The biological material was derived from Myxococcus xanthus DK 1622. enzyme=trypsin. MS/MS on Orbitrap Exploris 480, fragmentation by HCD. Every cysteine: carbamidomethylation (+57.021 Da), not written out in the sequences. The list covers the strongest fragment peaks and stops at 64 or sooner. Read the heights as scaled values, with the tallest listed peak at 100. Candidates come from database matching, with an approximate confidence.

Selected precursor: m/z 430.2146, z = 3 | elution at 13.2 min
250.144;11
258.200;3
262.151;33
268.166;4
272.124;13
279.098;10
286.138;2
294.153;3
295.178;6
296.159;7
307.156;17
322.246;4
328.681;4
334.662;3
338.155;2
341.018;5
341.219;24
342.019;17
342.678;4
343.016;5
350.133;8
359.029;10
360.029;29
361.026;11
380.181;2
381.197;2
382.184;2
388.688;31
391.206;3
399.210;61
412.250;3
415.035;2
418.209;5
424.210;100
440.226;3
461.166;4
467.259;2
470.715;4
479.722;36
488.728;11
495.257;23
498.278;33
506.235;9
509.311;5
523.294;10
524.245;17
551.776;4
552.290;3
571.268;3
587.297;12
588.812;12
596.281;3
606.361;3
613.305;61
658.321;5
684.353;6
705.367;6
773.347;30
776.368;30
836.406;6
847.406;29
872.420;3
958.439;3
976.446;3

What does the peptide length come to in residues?
The peptide is 11 residues long.

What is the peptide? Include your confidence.
QLAEAYDVHSR (prob. 0.99)

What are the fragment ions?
262.15 y2, 399.21 y3, 498.28 y4, 613.31 y5, 307.16 y5 2+, 776.37 y6, 388.69 y6 2+, 847.41 y7, 424.21 y7 2+, 976.45 y8, 488.73 y8 2+, 524.25 y9 2+, 381.20 y3-H2O, 382.18 y3-NH3, 596.28 y5-NH3, 958.44 y8-H2O, 479.72 y8-H2O 2+, 295.18 b3-H2O, 296.16 b3-NH3, 495.26 b5-H2O, 658.32 b6-H2O, 773.35 b7-H2O, 872.42 b8-H2O, 272.12 internal-AEA, 279.10 internal-YD, 350.13 internal-AYD
Probable co-eluting peptide: LMGREPPPAPPK/3 at m/z 430.57, with 341.22 y3, 509.31 y5, 587.30 b5, 606.36 y6, 684.35 b6